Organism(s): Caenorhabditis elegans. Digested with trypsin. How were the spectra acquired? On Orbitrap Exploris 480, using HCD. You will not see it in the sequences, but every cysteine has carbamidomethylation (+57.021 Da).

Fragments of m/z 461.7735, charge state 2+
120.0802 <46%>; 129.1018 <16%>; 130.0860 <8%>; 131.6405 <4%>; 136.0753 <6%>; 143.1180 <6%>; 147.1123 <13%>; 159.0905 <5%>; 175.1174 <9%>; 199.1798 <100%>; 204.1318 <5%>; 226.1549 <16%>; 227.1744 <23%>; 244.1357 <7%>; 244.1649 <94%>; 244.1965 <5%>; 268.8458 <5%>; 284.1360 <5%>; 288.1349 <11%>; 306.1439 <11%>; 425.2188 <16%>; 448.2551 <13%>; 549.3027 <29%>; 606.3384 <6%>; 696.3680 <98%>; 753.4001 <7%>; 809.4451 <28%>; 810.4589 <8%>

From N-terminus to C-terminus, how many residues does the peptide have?
The peptide has 8 residues.

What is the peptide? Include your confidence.
LLFTGFPK, 99%

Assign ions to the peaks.
immonium F (120.08) | y1-18 (129.10) | y1-17 (130.09) | y1 (147.11) | a2 (199.18) | y2-18 (226.15) | b2 (227.17) | y2 (244.16) | FTG-18 internal (288.13) | FTG internal (306.14) | y4 (448.26) | y5 (549.30) | y6 (696.37) | y7 (809.45)

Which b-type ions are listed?
b2.

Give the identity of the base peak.
You are looking at a2 at m/z 199.1798, which corresponds to the first 2 residues (LL), charge 1+, minus CO.

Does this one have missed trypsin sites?
The peptide contains none.